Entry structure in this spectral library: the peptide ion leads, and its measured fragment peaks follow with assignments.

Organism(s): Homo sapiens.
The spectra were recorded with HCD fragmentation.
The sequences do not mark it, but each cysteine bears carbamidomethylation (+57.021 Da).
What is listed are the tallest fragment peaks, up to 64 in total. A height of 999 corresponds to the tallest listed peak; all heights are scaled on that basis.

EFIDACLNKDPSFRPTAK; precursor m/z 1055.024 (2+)
110.071 22
112.051 59
120.081 30 imm F
129.102 27 y1-H2O+
136.061 49
136.075 23
147.113 28 y1+
200.138 18 y2-H2O+
226.118 19
227.103 18
232.075 21 int(AC)
249.122 100 a2+
259.108 22 b2-H2O+
277.117 129 b2+
347.102 20 int(DAC)
372.190 49 b3-H2O+
416.251 69 y4+
487.218 51 b4-H2O+
488.262 30 int(PSFR)
558.252 36 b5-H2O+
576.272 27 b5+
623.213 29
642.493 19
690.348 29
702.331 48
736.297 29 b6+
767.394 59 y13++
775.405 133
794.906 21
802.915 127 y14++
803.417 161 y14++ M+1
806.454 18 y7+
852.925 19
860.423 19 y15++
860.927 28 y15++ M+1
886.484 28 y8-NH3+
892.418 23
903.502 999 y8+
917.458 58
919.981 48
926.461 18
955.486 64
982.472 53
990.962 92
1018.525 126 y9+
1030.558 56
1037.502 28
1046.007 117 p-H2O++
1046.521 205 p-NH3++
1090.058 19
1090.543 63
1127.649 27
1146.625 66 y10+
1147.618 71
1188.545 73 b10-H2O+
1189.526 79 b10-NH3+
1206.541 258 b10+
1208.541 49
1260.673 128 y11+
1261.658 26
1262.663 28
1373.737 49 y12+
1533.778 42 y13+
1604.829 21 y14+
Assignment confidence: confident, 99%

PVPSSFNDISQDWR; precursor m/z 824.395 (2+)
101.071 64 imm Q
102.055 108
104.053 30
110.072 162
120.081 276 imm F
126.055 247
129.102 76
133.043 66
136.076 346
137.116 70
138.055 140
143.118 64
147.113 89
155.127 66
157.097 78 int(PS-CO)
159.092 41 imm W
168.065 79
169.133 511 a2+
171.112 72
173.128 36 int(IS-CO)
175.119 138 y1+
185.092 151 int(PS)
185.128 103
185.164 70
187.108 74
197.128 284 b2+
200.139 87
201.123 94 int(IS)
204.085 225
207.112 67 int(SF-CO)
228.134 64
235.107 75 int(SF)
272.124 66 int(PSS)
306.144 38
361.197 361 y2+
400.219 36
476.221 33 y3+
594.765 30
626.305 83
691.317 209 y5+
717.322 32 y12-H2O++
726.330 999 y12++
775.863 34 y13++
803.922 37
804.398 142 y6+
805.412 86
816.907 66
880.443 30
892.440 32
896.966 78
919.416 79 y7+
982.515 33
983.477 33
1033.461 91 y8+
1091.456 76
1125.508 40
1134.528 63
1180.548 110 y9+
1181.527 35
1267.584 103 y10+
1268.559 70
1354.592 88 y11+
1451.652 293 y12+
1453.629 68
Assignment confidence: confident, 99%

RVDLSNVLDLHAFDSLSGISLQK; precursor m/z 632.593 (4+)
110.072 213 imm H
120.081 181 b2-NH3++
129.102 225 y1-H2O+
130.087 101 y1-NH3+
136.076 150
143.118 105
147.113 161 y1+
173.129 162 int(LS-CO)
175.119 90
187.144 160
195.113 100
201.124 234 int(LS)
209.103 75 int(HA)
229.118 87 int(DL)
240.134 102
242.149 84 int(LQ)
251.150 109 int(LH)
257.161 117 y2-H2O+
258.144 263 y2-NH3+
261.156 188
275.172 169 y2+
294.145 144
353.219 73
371.201 231 b3+
374.239 135
379.234 85
388.255 152 y3+
407.229 197
437.216 90 int(DLHA)
440.251 73 b8-H2O++
443.261 81
458.261 76 y4-NH3+
475.288 909 y4+
484.286 181 b4+
487.322 162
553.310 120 b5-H2O+
571.326 85
588.370 203 y5+
617.849 132
645.393 767 y6+
667.364 408 b12++
671.319 73
671.447 80
685.362 680 b6+
715.406 74
732.424 999 y7+
740.900 124 b13++
741.407 157 b13++ M+1
756.433 74 a7+
784.430 291 b7+
786.469 240
798.413 350 b14++
832.921 411 b15-H2O++
833.424 467 b15-H2O++ M+1
841.929 354 b15++
845.428 118
857.510 193
885.517 161
889.463 76 b16-H2O++
889.966 101 b16-H2O++ M+1
897.513 74 b8+
1012.540 436 b9+
1032.585 77
1125.627 330 b10+
Assignment confidence: confident, 99%